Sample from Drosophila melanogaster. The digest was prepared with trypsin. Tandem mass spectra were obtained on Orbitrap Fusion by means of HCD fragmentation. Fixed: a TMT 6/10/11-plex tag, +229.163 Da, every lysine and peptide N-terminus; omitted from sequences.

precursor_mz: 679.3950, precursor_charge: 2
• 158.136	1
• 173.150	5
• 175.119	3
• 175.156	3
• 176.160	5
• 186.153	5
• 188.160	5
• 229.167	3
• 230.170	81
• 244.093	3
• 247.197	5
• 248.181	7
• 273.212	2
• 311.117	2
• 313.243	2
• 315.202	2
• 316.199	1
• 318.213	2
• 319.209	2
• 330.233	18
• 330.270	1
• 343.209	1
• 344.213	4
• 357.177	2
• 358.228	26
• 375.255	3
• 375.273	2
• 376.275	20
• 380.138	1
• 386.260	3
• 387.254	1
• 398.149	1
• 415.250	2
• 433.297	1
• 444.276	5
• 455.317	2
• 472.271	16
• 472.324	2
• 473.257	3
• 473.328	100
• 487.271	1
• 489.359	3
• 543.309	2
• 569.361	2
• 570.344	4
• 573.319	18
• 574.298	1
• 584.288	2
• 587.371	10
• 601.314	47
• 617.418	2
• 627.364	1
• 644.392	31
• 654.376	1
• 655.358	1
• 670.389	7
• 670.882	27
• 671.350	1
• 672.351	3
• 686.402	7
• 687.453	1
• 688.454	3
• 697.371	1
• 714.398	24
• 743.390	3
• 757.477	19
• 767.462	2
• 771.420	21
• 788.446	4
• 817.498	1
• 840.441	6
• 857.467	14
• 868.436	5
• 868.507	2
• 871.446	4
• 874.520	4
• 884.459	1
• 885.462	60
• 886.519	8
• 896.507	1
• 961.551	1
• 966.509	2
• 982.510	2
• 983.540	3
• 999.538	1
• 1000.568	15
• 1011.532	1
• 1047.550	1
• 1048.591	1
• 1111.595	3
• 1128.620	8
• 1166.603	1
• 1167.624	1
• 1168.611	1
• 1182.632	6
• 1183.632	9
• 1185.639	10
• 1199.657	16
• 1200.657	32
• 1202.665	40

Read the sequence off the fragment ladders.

The precursor m/z of 679.3950 at charge 2+ translates to a neutral mass of 1356.775 Da.

y series, read from the C-terminus, starting from water plus a proton (19.018):
y1 376.275: +357.257 = K(+229.16)
y2 473.328: +97.053 = P
y3 587.371: +114.043 = N
y4 644.392: +57.021 = G
y5 757.477: +113.085 = L/I
y6 886.519: +129.042 = E
y7 1000.568: +114.049 = N
Spacing between the final y ion and MH+: 357.21 = Q with the terminal +229.16

The b-ion series, read from the N-terminus, with a start of 1.007 (one proton):
b1 358.228: +357.221 = Q with the terminal +229.16
b2 472.271: +114.043 = N
b3 601.314: +129.043 = E
b4 714.398: +113.084 = L/I
b5 771.420: +57.022 = G
b6 885.462: +114.042 = N
b7 982.510: +97.048 = P
The whole peptide (MH+ - H2O) lies 357.26 above the last b ion, matching K(+229.16)

Peptide matched to the spectrum: QNELGNPK, computed mass 1356.777 Da. The ladders do not distinguish L from I.

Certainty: 99%
Assignments: 473.328 y2+ | 230.170 cleaved tag | 885.462 b6+ | 601.314 b3+ | 644.392 y4+ | 670.882 parent-NH3++ | 358.228 b1+ | 714.398 b4+ | 771.420 b5+ | 376.275 y1+ | 757.477 y5+ | 573.319 a3+ | 330.233 a1+ | 472.271 b2+ | 1000.568 y7+ | 857.467 a6+ | 587.371 y3+ | 886.519 y6+ | 686.402 a4+ | 670.389 parent-H2O++ | 444.276 a2+ | 868.436 b6-NH3+ | 570.344 y3-NH3+ | 983.540 y7-NH3+ | 244.093 int. NE | 868.507 y6-H2O+ | 982.510 b7+ | 455.317 y2-H2O+ | 357.177 int. NEL | 584.288 b3-NH3+ | 569.361 y3-H2O+ | 627.364 y4-NH3+ | 697.371 b4-NH3+